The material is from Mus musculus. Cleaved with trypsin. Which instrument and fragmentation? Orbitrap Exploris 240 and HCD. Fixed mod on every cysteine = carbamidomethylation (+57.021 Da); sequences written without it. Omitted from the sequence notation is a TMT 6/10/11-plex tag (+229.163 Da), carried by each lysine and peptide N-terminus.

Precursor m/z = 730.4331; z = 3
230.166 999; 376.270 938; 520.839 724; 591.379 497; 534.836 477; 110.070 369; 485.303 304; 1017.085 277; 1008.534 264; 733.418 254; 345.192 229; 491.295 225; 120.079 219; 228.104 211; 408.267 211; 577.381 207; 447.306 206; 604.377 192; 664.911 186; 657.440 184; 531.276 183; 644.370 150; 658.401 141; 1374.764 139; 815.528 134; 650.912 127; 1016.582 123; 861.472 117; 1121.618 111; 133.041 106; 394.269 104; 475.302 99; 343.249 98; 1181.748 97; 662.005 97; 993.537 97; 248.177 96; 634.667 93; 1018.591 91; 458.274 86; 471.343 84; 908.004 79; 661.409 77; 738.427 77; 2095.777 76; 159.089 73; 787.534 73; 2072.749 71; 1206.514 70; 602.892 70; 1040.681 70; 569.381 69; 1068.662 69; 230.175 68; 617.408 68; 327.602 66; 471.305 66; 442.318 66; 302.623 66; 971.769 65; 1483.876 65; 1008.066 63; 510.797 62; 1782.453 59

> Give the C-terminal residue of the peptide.
K, lysine.

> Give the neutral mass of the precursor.
From (m/z − 1.00728) × 3 we get 2188.277 Da.

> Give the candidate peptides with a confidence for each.
DLKPGVLFQELDK, 0.99

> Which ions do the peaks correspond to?
230.166,tag ion
376.270,y1
591.379,b7^2+
534.836,b6^2+
485.303,b5^2+
1008.534,y6
733.418,y4
345.192,b1
491.295,y2
120.079,imm(F)
408.267,b3^2+
604.377,y3
664.911,b8^2+
1374.764,y10
815.528,b3
861.472,y5
1121.618,y7
1181.748,b7
458.274,b2
471.343,internal-LK
787.534,a3
1068.662,b6

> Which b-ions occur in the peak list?
b1, b2, b3, b5, b6, b7 and b8.

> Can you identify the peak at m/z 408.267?
m/z 408.267 represents b3^2+, namely the first 3 residues (DLK), charge 2+.

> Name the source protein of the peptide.
Ubiquitin-protein ligase E3B (Ube3b, Q9ES34), residues 622 to 634.